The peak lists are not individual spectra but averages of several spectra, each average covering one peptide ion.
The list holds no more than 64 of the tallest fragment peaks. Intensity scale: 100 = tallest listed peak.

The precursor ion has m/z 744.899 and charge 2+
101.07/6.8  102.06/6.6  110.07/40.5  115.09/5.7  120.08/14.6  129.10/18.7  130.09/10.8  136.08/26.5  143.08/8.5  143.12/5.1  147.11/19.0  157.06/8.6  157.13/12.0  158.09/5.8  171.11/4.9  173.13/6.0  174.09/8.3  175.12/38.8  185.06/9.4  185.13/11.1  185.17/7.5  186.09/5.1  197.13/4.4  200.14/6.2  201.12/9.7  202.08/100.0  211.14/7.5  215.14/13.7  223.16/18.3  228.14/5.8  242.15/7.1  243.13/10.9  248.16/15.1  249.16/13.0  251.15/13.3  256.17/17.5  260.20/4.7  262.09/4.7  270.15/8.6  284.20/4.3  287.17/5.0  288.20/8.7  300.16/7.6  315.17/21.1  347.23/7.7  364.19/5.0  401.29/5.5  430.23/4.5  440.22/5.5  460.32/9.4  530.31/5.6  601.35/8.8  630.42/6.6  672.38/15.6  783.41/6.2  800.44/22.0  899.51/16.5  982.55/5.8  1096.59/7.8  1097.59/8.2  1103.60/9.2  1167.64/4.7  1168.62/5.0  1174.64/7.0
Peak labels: 147.11 = y1 +K; 248.16 = y2 +T; 347.23 = y3 +V; 460.32 = y4 +L; 630.42 = y6 +GL; 1103.60 = y11; 1174.64 = y12 +A; 202.08 = b2 +SN; 315.17 = b3 +I; 129.10 = y1-H2O; 130.09 = y1-NH3; 185.06 = b2-NH3; 174.09 = a2; 287.17 = a3; 242.15 = IAG internal; 284.20 = GLL internal; 300.16 = EGL internal; 102.06 = Imm-E
Sequence: SNIAGESAEGLLVTK (prob. 99%)
PTMs: none
Chemical formula: C63H109N17O24
Monoisotopic mass: 1487.7831 Da
Matched intensity: 36%
Bonds covered: 8 of 14
Protein: Leu/Ile/Val-binding protein (livJ, P0AD96)
Protein's organism: Escherichia coli
Order not fixed by the main ion series: S1-N2, G5-E9, G10-L11

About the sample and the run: The sample is from Escherichia coli. The peptide ions were fragmented by HCD.